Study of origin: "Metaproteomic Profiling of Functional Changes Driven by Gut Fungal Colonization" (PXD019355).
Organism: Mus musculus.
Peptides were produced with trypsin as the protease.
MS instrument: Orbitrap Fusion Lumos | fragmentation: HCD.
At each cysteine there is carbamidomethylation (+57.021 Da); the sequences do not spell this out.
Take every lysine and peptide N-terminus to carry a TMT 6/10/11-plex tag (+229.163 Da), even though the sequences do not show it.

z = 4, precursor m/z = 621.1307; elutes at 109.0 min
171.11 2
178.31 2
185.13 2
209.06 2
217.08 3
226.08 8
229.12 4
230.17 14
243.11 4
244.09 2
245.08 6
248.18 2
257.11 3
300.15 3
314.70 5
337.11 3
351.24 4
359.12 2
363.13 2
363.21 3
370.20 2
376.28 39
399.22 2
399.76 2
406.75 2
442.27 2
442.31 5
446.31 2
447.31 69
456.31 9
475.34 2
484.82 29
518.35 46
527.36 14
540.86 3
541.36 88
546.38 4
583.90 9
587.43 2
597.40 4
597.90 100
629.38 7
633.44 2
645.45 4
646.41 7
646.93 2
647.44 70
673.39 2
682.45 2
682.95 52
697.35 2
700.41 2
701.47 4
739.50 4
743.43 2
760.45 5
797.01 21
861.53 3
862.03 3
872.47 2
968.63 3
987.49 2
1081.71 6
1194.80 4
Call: KNPLGLIVALDENQAAK, high, 99%
Molecular formula: C103[13C]12H196N25[15N]3O31; Calculated mass: 2480.4935 Da; Mass error: +0.1 ppm; Backbone bonds with an ion: 16 of 16; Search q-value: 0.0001; Taxon: Mus musculus; Order not fixed by the main ion series: none
Peak annotations:
171.11 2 int LG
178.31 2 unknown
185.13 2 int AL
209.06 2 unknown
217.08 3 int DE-CO
226.08 8 int EN-H2O
229.12 4 int LD
230.17 14 cleaved tag
243.11 4 int NQ
244.09 2 int EN
245.08 6 int DE
248.18 2 unknown
257.11 3 unknown
300.15 3 int ALD
314.70 5 unknown
337.11 3 unknown
351.24 4 b(2)^2+
359.12 2 int DEN
363.13 2 unknown
363.21 3 unknown
370.20 2 unknown
376.28 39 y(1)
399.22 2 int VALD
399.76 2 b(3)^2+
406.75 2 unknown
442.27 2 unknown
442.31 5 unknown
446.31 2 unknown
447.31 69 y(2)
456.31 9 b(4)^2+
475.34 2 unknown
484.82 29 b(5)^2+
518.35 46 y(3)
527.36 14 unknown
540.86 3 unknown
541.36 88 b(6)^2+
546.38 4 unknown
583.90 9 unknown
587.43 2 b(1)
597.40 4 unknown
597.90 100 b(7)^2+
629.38 7 y(4)-NH3
633.44 2 unknown
645.45 4 unknown
646.41 7 y(4)
646.93 2 unknown
647.44 70 b(8)^2+
673.39 2 unknown
682.45 2 unknown
682.95 52 b(9)^2+
697.35 2 unknown
700.41 2 unknown
701.47 4 b(2)
739.50 4 b(10)^2+
743.43 2 y(5)-NH3
760.45 5 y(5)
797.01 21 b(11)^2+
861.53 3 b(12)^2+
862.03 3 b(12)^2+ M+1
872.47 2 y(6)-NH3
968.63 3 b(5)
987.49 2 y(7)-NH3
1081.71 6 b(6)
1194.80 4 b(7)